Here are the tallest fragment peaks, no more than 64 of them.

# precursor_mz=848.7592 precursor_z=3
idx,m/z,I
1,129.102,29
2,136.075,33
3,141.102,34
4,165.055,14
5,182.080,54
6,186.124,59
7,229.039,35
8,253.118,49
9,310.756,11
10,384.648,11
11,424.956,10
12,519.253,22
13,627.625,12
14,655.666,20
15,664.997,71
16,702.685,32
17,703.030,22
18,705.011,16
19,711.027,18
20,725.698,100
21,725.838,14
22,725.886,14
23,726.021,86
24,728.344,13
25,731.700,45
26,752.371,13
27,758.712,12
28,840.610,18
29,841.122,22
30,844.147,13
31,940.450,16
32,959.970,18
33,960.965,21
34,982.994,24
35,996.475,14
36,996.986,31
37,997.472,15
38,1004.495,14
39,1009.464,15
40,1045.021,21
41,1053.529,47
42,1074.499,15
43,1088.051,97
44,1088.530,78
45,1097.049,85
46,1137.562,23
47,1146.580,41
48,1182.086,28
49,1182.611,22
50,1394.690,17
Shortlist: {"K[+57.0215]AVTEQGHELSNEERNLLSVAY": "speculative, 10%", "[+57.0215]-KAVTEQGHELSNEERNLLSVAY": "speculative, 10%", "KAVTEQGH[+57.0215]ELSNEERNLLSVAY": "speculative, 5%", "something else": "fair, 75%"}
Localization is not certain.
Neutral mass: 2543.256 Da
Assigned peaks, taking the likeliest candidate:
136.075	imm. Y
182.080	y1
253.118	y2
519.253	b9²⁺
940.450	b16²⁺
996.986	b17²⁺
1045.021	b18-NH3²⁺
1053.529	b18²⁺
1088.530	b19-NH3²⁺
1097.049	b19²⁺
1146.580	b20²⁺
1394.690	y12

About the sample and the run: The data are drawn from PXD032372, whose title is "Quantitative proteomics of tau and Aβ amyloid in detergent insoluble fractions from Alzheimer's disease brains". This sample is of Homo sapiens origin. Sample details: material: frontal cortex; clinical group: Alzheimer's disease. Proteins were subjected to digestion with Lys-N. For these measurements the instrument was Orbitrap Eclipse and fragmentation was done by HCD.